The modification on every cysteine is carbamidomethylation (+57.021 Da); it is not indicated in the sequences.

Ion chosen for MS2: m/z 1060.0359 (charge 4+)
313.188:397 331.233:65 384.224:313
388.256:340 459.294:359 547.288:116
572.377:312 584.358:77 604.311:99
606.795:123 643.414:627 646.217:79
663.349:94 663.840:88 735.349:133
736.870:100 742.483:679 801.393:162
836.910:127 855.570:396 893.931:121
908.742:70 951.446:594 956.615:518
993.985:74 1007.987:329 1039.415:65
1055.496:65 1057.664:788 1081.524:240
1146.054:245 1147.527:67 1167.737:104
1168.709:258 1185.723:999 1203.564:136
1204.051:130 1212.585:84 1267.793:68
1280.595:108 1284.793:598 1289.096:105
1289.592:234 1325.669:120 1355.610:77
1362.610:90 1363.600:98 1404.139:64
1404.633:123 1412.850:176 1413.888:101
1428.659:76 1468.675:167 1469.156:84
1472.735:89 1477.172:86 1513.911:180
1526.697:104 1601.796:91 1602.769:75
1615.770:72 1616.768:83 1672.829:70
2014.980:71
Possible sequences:
1. AIQAYGMKPHDIFEANDLFEN[+0.9840]GNM[+15.9949]TQVQTTLVALAGLAK [95%]
Modifications: deamidation on N21 and oxidation on M24
Explained intensity: 84%
Backbone bonds with an ion: 30 of 38
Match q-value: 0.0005
Source protein: Calponin-3 (CNN3, Q15417)
Position in protein: 92-130
Organism: Homo sapiens
Residues whose order the peaks leave open: A1-Q3, K8-D11, G22-N23, L37-K39
Peak labels:
mz,ion
331.23,y3
388.26,y4
459.29,y5
572.38,y6
643.41,y7
742.48,y8
855.57,y9
956.62,y10
1057.66,y11
1185.72,y12
1284.79,y13
1412.85,y14
1513.91,y15
313.19,b3
384.22,b4
547.29,b5
604.31,b6
735.35,b7
1212.59,b11
606.80,b11++
1325.67,b12
1472.74,b13
736.87,b13++
1601.80,b14
801.39,b14++
1672.83,b15
836.91,b15++
893.93,b16++
951.45,b17++
2014.98,b18
1007.99,b18++
1081.52,b19++
1146.05,b20++
1203.56,b21++
1289.10,b23++
1362.61,b24++
908.74,b24+++
1477.17,b26++
1526.70,b27++
584.36,y12-H2O++
1404.14,b25-H2O++
1404.63,b25-NH3++
1289.59,b23++ isotope

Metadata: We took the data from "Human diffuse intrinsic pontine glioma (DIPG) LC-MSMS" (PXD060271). In terms of species, the sample is from Homo sapiens. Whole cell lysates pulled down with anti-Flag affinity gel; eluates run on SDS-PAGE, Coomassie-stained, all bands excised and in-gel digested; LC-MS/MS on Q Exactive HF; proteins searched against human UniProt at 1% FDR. Proteins were proteolysed with trypsin. Fragmentation: HCD; instrument: Q Exactive HF.